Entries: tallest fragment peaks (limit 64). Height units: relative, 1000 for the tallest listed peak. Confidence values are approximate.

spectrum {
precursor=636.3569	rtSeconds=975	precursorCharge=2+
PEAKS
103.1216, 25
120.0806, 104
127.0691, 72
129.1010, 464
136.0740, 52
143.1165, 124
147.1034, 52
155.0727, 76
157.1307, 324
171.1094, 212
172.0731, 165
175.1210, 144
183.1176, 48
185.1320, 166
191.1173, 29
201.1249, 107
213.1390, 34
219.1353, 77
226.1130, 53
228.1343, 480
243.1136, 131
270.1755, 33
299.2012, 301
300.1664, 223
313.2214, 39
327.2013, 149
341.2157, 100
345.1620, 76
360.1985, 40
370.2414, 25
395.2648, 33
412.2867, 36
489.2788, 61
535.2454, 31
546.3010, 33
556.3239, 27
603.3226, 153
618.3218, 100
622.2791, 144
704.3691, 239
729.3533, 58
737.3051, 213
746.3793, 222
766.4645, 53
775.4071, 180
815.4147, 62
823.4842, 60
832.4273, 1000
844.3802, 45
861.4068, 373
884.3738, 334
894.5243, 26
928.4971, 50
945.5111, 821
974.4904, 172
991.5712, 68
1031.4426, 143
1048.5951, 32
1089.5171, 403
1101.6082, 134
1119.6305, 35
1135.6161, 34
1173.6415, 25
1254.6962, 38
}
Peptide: VAGVLGATGSVGQR
Estimated confidence: secure, 99%
PTMs: none; Molecular formula: C53H94N18O18; Theoretical neutral mass: 1270.6993 Da; Intensity explained: 39%; Bonds covered: 10 of 13; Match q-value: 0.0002; Observed mass: 1270.699 Da; Stretches of unproven order: V1-A2, S10-V11, G12-Q13
Annotation: 175.1210 -> y(1), 360.1985 -> y(3), 546.3010 -> y(5), 603.3226 -> y(6), 704.3691 -> y(7), 775.4071 -> y(8), 832.4273 -> y(9), 945.5111 -> y(10), 1101.6082 -> y(12), 228.1343 -> b(3), 327.2013 -> b(4), 928.4971 -> y(10)-NH3, 143.1165 -> a(2), 341.2157 -> int AGVL
Likely interfering peptide: GNAFFDSSSGER [z=2] - 172.0731 -> b(2), 535.2454 -> y(5), 622.2791 -> y(6), 737.3051 -> y(7), 884.3738 -> y(8), 1031.4426 -> y(9)

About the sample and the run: enzyme=trypsin.